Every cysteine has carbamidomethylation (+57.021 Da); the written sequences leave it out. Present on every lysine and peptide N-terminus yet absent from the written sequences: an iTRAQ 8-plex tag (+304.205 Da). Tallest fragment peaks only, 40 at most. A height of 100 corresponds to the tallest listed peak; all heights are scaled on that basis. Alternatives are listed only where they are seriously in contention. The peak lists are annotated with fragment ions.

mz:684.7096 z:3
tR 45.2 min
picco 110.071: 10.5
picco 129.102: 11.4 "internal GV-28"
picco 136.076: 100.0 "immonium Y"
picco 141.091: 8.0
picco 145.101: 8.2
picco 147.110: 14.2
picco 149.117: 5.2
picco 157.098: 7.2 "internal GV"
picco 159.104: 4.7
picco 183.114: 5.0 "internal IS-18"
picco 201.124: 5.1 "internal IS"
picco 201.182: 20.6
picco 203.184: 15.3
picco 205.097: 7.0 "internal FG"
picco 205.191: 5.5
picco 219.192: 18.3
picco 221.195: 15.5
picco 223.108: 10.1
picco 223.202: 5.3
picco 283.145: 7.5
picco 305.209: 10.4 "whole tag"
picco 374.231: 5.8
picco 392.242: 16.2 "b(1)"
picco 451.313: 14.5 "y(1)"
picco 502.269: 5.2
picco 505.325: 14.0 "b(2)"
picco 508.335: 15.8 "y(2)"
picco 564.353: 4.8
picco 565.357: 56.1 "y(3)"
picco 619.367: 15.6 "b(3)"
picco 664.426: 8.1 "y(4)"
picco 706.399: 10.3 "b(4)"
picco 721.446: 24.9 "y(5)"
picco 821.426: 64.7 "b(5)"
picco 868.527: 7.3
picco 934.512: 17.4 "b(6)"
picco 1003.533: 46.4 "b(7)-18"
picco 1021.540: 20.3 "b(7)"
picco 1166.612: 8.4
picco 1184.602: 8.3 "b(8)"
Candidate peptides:
* SLNSDISYFGVGGK - 0.99
Modified residues: only the fixed ones | Molecular formula: C78[13C]14H146N22[15N]2O28 | Bond coverage: 13 of 13 | Order taken from the database: none

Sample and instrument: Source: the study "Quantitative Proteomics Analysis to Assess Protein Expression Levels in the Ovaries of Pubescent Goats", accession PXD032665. Taxonomy: Capra hircus. Sample details: strain: Anhui white goat; material: ovary; itraq mix: prepubertal and pubertal ovaries. Protease for the digest: trypsin. The measurements were made on Q Exactive HF.